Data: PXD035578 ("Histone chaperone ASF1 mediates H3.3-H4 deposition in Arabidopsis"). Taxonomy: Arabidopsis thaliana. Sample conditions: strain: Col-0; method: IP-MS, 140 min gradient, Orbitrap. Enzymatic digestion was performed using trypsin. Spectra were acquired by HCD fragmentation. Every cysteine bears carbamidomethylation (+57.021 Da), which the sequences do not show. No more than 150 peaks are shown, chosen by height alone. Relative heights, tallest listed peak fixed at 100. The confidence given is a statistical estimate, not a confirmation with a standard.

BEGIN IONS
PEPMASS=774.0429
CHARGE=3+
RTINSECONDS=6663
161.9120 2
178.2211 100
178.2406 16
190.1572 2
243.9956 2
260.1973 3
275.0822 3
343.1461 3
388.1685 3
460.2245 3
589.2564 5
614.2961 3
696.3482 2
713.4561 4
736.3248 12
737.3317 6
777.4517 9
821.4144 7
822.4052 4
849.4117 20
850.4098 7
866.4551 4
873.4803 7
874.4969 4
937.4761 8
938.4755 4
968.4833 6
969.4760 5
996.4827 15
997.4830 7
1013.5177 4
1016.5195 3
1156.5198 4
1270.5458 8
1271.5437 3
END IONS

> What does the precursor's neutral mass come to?
Mass (neutral) 2319.107 Da, computed as (m/z − 1.00728) × 3.

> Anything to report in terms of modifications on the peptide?
Yes. Present: oxidation on M15.

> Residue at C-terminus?
K, that is, lysine.

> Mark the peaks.
y(2) 260.1973; y(7) 777.4517; y(8) 937.4761; b(5) 589.2564; b(6) 736.3248; b(7) 849.4117; b(8) 996.4827; b(9) 1156.5198; b(10) 1270.5458; y(7)-CH4SO 713.4561; y(8)-CH4SO 873.4803; a(7) 821.4144; a(8) 968.4833; b(6) isotope 737.3317; b(7) isotope 850.4098; y(8) isotope 938.4755; b(8) isotope 997.4830; b(10) isotope 1271.5437

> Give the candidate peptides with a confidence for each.
SRESEFLFCNLCGTM(ox)LVLK - 99%

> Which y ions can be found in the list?
y2, y7 and y8.